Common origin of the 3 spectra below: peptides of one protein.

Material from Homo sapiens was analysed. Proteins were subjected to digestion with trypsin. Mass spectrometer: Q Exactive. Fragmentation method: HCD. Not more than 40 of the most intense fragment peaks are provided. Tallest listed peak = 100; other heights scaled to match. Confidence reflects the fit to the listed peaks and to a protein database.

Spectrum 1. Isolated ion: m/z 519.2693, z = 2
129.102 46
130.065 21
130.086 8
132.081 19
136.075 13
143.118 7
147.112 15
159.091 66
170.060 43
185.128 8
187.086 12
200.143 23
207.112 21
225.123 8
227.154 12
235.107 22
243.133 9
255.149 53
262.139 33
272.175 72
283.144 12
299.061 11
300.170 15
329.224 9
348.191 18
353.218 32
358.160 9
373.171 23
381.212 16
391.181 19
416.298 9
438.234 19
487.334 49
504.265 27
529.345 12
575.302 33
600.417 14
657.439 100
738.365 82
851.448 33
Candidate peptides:
1. WLYALEDK, secure
Interpreted peaks: 129.102: y1-18 | 130.086: y1-17 | 136.075: imm(Y) | 147.112: y1 | 159.091: imm(W) | 185.128: internal AL | 207.112: internal YA-28 | 225.123: internal LE-18 | 235.107: internal YA | 243.133: internal LE | 262.139: y2 | 272.175: a2 | 300.170: b2 | 348.191: internal LYA | 358.160: internal LED | 373.171: y3-18 | 391.181: y3 | 504.265: y4 | 575.302: y5 | 738.365: y6 | 851.448: y7

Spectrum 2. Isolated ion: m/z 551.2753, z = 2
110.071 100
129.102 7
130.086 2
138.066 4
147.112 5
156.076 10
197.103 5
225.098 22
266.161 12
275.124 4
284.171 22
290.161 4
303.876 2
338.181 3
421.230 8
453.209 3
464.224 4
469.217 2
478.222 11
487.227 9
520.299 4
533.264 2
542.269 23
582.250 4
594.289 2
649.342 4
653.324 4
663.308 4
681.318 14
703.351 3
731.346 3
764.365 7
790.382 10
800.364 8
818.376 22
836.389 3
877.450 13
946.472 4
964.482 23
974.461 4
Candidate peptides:
1. HSIDEVHHK, secure
Interpreted peaks: 110.071: imm(H) | 129.102: y1-18 | 130.086: y1-17 | 147.112: y1 | 197.103: a2 | 225.098: b2 | 266.161: y2-18 | 275.124: internal HH | 284.171: y2 | 338.181: b3 | 421.230: y3 | 453.209: b4 | 469.217: b8-18^2 | 478.222: b8^2 | 520.299: y4 | 542.269: precursor-18^2 | 582.250: b5 | 649.342: y5 | 653.324: a6 | 663.308: b6-18 | 681.318: b6 | 764.365: y6 | 790.382: a7 | 800.364: b7-18 | 818.376: b7 | 877.450: y7 | 946.472: y8-18 | 964.482: y8

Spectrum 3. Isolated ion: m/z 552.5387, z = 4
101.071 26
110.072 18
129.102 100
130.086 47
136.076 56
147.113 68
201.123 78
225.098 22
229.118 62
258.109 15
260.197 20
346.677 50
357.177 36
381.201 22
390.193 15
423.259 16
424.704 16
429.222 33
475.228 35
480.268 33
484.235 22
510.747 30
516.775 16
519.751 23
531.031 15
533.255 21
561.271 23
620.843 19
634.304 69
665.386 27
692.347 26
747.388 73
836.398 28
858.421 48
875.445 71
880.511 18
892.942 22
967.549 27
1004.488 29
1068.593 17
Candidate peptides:
1. SHRVPDSSTATTSSKEIYLK, secure
Interpreted peaks: 110.072: imm(H) | 129.102: y1-18 | 130.086: y1-17 | 136.076: imm(Y) | 147.113: y1 | 225.098: b2 | 260.197: y2 | 346.677: b6^2 | 381.201: b3 | 390.193: b7^2 | 423.259: y3 | 424.704: b8-18^2 | 475.228: b9-18^2 | 480.268: b4 | 484.235: b9^2 | 510.747: b10-18^2 | 519.751: b10^2 | 561.271: b11-18^2 | 620.843: y11^2 | 665.386: y5 | 692.347: b6 | 836.398: b16^2 | 880.511: y7 | 892.942: b17^2 | 967.549: y8 | 1068.593: y9

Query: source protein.
A-kinase anchor protein SPHKAP (SPHKAP, Q2M3C7).